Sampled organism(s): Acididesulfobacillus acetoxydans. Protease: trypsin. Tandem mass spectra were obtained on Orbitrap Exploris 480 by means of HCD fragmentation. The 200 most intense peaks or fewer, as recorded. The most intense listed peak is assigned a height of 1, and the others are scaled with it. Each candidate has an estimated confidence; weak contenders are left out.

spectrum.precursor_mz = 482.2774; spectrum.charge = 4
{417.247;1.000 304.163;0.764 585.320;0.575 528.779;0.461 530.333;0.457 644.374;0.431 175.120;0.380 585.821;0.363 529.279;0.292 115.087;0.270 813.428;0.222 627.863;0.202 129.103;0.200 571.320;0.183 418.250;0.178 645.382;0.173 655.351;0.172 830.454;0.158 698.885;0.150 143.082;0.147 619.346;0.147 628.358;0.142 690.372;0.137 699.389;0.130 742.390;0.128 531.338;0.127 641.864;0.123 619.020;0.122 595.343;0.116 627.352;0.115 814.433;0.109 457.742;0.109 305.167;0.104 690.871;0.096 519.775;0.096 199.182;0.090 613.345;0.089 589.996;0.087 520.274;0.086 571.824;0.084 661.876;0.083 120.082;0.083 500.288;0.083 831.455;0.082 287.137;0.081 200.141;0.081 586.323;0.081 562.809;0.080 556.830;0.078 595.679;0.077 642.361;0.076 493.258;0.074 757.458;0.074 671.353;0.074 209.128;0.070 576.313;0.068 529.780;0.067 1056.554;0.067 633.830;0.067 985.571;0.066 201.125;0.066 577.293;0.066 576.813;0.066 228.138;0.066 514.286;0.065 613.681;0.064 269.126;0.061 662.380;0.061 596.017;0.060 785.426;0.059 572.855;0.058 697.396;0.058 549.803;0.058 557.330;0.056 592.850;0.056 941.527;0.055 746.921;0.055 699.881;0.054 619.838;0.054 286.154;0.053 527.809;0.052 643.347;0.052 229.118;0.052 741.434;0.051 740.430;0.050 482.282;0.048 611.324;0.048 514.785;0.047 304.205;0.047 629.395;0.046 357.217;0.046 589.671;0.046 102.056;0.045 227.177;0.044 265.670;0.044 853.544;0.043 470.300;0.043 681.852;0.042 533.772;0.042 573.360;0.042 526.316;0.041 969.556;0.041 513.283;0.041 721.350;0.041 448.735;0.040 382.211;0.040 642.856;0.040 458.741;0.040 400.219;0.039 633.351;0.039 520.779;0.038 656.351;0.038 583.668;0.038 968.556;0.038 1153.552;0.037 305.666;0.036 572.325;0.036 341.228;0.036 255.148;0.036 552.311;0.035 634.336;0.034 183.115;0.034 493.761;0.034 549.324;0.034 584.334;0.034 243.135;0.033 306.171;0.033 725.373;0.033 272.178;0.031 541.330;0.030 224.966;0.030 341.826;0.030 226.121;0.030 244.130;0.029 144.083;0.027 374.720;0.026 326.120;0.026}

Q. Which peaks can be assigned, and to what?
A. [(102.06, "imm(E)"), (115.09, "a(2)"), (143.08, "b(2)"), (175.12, "y(1)"), (199.18, "internal LL-CO"), (200.14, "internal AK"), (201.13, "internal DL-CO"), (209.13, "y(3)²⁺"), (227.18, "internal LL"), (228.14, "internal LN"), (229.12, "internal DL"), (243.14, "internal LE"), (244.13, "internal KD"), (255.15, "b(5)-NH3²⁺"), (265.67, "y(4)²⁺"), (286.15, "y(2)-H2O"), (287.14, "y(2)-NH3"), (304.16, "y(2)"), (305.17, "y(2) 13C"), (306.17, "y(2) 13C2"), (357.22, "internal KDL"), (400.22, "y(3)-NH3"), (417.25, "y(3)"), (418.25, "y(3) 13C"), (470.30, "internal KDLL"), (513.28, "internal IRNE"), (519.78, "b(10)-H2O²⁺"), (520.27, "b(10)-H2O²⁺ 13C"), (520.78, "b(10)-H2O²⁺ 13C2"), (526.32, "b(5)"), (528.78, "b(10)²⁺"), (529.28, "b(10)²⁺ 13C"), (529.78, "b(10)²⁺ 13C2"), (530.33, "y(4)"), (531.34, "y(4) 13C"), (576.31, "b(11)-H2O²⁺"), (576.81, "b(11)-H2O²⁺ 13C"), (585.32, "b(11)²⁺"), (585.82, "b(11)²⁺ 13C"), (586.32, "b(11)²⁺ 13C2"), (592.85, "y(10)²⁺"), (595.34, "y(15)³⁺"), (595.68, "y(15)³⁺ 13C"), (596.02, "y(15)³⁺ 13C2"), (619.02, "y(16)³⁺"), (627.35, "y(5)-NH3"), (627.86, "y(11)-NH3²⁺"), (633.35, "b(12)-NH3²⁺"), (641.86, "b(12)²⁺"), (642.36, "b(12)²⁺ 13C"), (644.37, "y(5)"), (645.38, "y(5) 13C"), (655.35, "b(6)"), (656.35, "b(6) 13C"), (690.37, "b(13)-NH3²⁺"), (690.87, "b(13)-NH3²⁺ 13C"), (698.89, "b(13)²⁺"), (699.39, "b(13)²⁺ 13C"), (740.43, "y(6)-NH3"), (742.39, "b(7)"), (746.92, "b(14)-NH3²⁺"), (757.46, "y(6)"), (785.43, "a(8)"), (813.43, "b(8)"), (814.43, "b(8) 13C"), (941.53, "b(9)"), (968.56, "y(8)-NH3"), (969.56, "y(8)-NH3 13C"), (985.57, "y(8)"), (1056.55, "b(10)")]

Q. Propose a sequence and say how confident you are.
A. AAIRNESAKDLLNLLER
Probability correct: 99%
Next best: none in contention